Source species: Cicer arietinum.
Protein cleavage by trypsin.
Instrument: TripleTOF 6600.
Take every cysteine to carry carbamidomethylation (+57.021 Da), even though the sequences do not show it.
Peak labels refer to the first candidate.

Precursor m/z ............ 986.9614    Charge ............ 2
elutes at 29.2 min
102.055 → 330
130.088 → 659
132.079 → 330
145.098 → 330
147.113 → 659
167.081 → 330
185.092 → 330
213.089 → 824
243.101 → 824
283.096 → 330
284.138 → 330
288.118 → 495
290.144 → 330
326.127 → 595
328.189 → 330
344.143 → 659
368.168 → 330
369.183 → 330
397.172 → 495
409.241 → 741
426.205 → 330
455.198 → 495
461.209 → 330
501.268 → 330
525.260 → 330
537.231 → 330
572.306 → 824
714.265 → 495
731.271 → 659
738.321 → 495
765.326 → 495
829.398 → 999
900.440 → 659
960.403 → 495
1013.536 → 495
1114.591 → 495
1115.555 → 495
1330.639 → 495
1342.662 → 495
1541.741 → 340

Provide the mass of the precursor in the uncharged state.
1971.908 Da = 2 × (m/z − 1.00728).

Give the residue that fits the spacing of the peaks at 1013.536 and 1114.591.
The interval measures 101.055 and matches threonine (T), residue mass 101.048.

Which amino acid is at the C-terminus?
Lysine, K.

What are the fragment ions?
102.055  imm E
130.088  y1-NH3
147.113  y1
243.101  b2
288.118  int(TAD)
344.143  b3
397.172  b4-H2O
409.241  y3
572.306  y4
714.265  b7-NH3
731.271  b7
829.398  y6
900.440  y7
960.403  b9
1013.536  y8
1114.591  y9
1541.741  y13-NH3

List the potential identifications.
[+42.0106]-AETADNSQTLAEQYYVK (99%)

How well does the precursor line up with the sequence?
That is an error of +1.1 ppm, since the calculated m/z is 986.9604.

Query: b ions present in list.
b2, b3, b7 and b9.

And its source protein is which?
Cytochrome c oxidase subunit 6b-1-like (LOC101506367, A0A1S2XM46), residues 2 to 18.

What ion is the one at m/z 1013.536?
mz=1013.536; ion=y8; description=the last 8 residues (LAEQYYVK), charge 1+